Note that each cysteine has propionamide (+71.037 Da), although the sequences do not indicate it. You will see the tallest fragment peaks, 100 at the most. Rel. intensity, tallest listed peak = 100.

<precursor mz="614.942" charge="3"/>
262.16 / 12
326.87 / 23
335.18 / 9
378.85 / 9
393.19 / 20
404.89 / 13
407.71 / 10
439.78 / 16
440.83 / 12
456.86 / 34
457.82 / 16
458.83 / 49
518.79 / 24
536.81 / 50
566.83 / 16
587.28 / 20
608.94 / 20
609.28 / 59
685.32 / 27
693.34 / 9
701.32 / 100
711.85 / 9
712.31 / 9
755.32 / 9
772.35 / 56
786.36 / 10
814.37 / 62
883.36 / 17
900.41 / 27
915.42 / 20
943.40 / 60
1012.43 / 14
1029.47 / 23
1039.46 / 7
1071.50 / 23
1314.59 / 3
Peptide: RQAEEAEEQANGHMSR
How sure: 99%
Monoisotopic mass: 1841.8075 Da; Residues the ladder does not order: R1-A6, G12-H13, S15-R16
Explained peaks: 262.16 is y2, 393.19 is y3, 587.28 is y5, 608.94 is parent-H2O^3, 609.28 is parent-NH3^3, 685.32 is b6, 701.32 is y6, 755.32 is y7-NH3, 772.35 is y7, 814.37 is b7, 900.41 is y8, 915.42 is a8, 943.40 is b8, 1012.43 is y9-NH3, 1029.47 is y9

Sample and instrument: The sample material stems from Dicentrarchus labrax. Recorded for this sample: run type: pooled QC. Proteins were proteolysed with trypsin. Acquisition instrument: TripleTOF 5600.